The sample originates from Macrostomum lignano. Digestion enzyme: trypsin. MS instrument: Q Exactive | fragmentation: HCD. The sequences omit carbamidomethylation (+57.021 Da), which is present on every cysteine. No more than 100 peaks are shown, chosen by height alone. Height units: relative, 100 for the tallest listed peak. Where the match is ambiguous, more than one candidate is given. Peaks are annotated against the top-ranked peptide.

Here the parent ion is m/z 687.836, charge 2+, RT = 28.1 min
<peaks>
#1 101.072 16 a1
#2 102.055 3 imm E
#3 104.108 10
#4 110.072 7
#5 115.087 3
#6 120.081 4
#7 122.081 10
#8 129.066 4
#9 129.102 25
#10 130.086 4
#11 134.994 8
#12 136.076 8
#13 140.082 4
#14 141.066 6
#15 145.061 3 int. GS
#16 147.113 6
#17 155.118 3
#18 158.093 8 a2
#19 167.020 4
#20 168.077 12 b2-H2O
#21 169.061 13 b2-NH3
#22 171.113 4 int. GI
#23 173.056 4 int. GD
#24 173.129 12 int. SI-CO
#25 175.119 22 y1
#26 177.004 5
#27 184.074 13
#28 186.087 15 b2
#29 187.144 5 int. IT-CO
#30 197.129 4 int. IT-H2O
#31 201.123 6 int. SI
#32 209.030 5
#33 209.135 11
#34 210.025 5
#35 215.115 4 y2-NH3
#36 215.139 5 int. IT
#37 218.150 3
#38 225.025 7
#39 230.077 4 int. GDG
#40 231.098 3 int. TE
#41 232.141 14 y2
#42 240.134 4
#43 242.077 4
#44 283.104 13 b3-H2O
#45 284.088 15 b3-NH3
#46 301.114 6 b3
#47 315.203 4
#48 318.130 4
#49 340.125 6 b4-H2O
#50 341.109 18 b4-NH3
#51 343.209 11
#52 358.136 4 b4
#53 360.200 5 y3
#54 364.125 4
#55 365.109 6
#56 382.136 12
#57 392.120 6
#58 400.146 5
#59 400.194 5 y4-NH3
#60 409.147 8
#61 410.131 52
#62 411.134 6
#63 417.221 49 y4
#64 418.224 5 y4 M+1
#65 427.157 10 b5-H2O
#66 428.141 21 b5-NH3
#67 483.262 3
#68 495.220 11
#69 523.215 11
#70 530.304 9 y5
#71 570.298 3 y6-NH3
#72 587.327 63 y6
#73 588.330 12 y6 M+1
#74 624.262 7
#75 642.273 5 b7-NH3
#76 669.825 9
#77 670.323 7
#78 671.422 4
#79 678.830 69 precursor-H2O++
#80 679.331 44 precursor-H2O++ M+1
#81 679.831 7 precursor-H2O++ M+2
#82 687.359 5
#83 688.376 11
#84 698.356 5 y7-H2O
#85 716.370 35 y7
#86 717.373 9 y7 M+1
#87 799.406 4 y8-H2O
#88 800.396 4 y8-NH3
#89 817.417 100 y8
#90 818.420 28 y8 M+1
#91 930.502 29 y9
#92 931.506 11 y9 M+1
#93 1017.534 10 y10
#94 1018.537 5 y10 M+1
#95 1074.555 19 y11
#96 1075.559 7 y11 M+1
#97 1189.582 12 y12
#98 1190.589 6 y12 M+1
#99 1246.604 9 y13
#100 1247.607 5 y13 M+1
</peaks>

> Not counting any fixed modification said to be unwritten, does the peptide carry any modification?
No modifications to list.

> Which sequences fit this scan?
QGDGSITEGIGQGR, 99%

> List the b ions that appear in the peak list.
b2, b3 and b4.

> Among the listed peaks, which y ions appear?
y1, y2, y3, y4, y5, y6, y7, y8, y9, y10, y11, y12 and y13.

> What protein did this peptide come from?
Cysteine synthase 1 (A0A1I8GQZ5), residues 539 to 552; number of other genes with the same peptide: 5.

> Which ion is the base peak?
The peak at m/z 817.417 is assigned to y8, which represents the last 8 residues (TEGIGQGR), charge 1+.